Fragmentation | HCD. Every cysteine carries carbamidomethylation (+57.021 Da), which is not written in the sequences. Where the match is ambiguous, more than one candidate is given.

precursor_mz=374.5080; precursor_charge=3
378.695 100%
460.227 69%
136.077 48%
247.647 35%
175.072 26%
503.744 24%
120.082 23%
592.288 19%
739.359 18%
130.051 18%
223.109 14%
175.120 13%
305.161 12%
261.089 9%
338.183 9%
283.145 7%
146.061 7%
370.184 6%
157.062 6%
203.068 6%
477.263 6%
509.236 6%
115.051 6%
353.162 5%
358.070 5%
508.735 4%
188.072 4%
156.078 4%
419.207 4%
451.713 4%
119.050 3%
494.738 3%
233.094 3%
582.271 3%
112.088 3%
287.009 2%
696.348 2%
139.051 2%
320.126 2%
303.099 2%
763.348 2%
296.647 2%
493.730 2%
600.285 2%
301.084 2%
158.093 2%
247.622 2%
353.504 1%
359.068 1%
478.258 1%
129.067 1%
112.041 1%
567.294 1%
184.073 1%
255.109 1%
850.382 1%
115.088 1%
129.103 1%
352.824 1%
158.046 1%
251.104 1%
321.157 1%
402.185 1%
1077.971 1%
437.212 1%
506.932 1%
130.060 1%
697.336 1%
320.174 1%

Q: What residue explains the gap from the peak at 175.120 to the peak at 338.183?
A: With a residue mass of 163.063, tyrosine (Y) matches the gap of 163.063.

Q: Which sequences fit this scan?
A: DSYFDRYR
Chance of being right: 0.99
Also possible: -

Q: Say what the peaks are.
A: y1 175.120; y2 338.183; y3++ 247.647; y4++ 305.161; y5++ 378.695; y6++ 460.227; y7++ 503.744; b2 203.068; y1-NH3 158.093; y2-H2O 320.174; y2-NH3 321.157; y3-NH3 477.263; y4-NH3 592.288; y4-NH3++ 296.647; y5-NH3 739.359; y5-NH3++ 370.184; y6-NH3++ 451.713; y7-H2O++ 494.738; a2 175.072; internal SY-CO 223.109; internal SY-H2O 233.094; internal SY 251.104; internal FDR 419.207; internal YFDR 582.271; imm(R-NH3) 112.088; imm(F) 120.082; imm(Y) 136.077

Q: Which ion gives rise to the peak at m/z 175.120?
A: Ion y1 is the peak at m/z 175.120: the last residue (R), charge 1+.

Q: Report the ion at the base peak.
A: That peak, m/z 378.695, is y5++: the last 5 residues (FDRYR), charge 2+.